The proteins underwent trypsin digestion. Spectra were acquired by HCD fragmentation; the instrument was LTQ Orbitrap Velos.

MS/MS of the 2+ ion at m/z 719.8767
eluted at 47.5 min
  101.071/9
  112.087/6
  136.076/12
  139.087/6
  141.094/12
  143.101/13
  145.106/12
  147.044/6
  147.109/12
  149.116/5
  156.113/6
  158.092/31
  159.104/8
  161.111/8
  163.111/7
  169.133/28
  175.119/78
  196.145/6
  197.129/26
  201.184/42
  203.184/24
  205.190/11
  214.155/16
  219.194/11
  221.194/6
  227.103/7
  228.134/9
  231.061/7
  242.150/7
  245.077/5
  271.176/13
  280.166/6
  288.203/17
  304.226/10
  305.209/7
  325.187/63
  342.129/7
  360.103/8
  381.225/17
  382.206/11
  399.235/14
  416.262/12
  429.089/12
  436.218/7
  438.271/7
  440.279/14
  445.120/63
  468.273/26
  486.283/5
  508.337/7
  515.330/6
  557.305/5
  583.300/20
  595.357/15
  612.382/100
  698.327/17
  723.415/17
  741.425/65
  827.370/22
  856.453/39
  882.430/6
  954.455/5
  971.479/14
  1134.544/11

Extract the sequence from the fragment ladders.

Given a precursor m/z of 719.8767 and a charge of 2+, the neutral mass equals 1437.739 Da.

y ions: C-terminus first, starting mass water plus a proton (19.018):
y1 175.119: +156.101 = R
y2 288.203: +113.084 = L/I
y3 416.262: +128.059 = Q
y4 515.330: +99.068 = V
y5 612.382: +97.052 = P
y6 741.425: +129.043 = E
y7 856.453: +115.028 = D
y8 971.479: +115.026 = perhaps D
Remainder from the last y ion to MH+: 467.27 = Y with the terminal +304.21

Take a proton (1.007) as the start and read the b series from the N-terminus:
b1 468.273: +467.266 = Y with the terminal +304.21
b2 583.300: +115.027 = perhaps D
b3 698.327: +115.027 = D
b4 827.370: +129.043 = E

These singly charged ions give only part of the sequence: [iTRAQ8plex]-Y[115.027]DEPVQLR. Any L could be I.

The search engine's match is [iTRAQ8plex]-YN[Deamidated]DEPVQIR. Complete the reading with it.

115.027 Da is N[Deamidated], whose residues add up to 115.027.
The peptide's calculated mass is 1437.741 Da.

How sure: confident
What each peak is: 101.071 imm(Q), 112.087 imm(R-NH3), 136.076 imm(Y), 158.092 y1-NH3, 169.133 internal-PV-CO, 175.119 y1, 197.129 internal-PV, 214.155 internal-QI-CO, 227.103 internal-EP, 228.134 internal-VQ, 231.061 internal-N[Deamidated]D, 242.150 internal-QI, 245.077 internal-DE, 271.176 y2-NH3, 288.203 y2, 305.209 tag ion, 325.187 internal-PVQ, 342.129 internal-DEP, 360.103 internal-N[Deamidated]DE, 399.235 y3-NH3, 416.262 y3, 438.271 internal-PVQI, 440.279 a1, 468.273 b1, 515.330 y4, 583.300 b2, 595.357 y5-NH3, 612.382 y5, 698.327 b3, 723.415 y6-H2O, 741.425 y6, 827.370 b4, 856.453 y7, 954.455 y8-NH3, 971.479 y8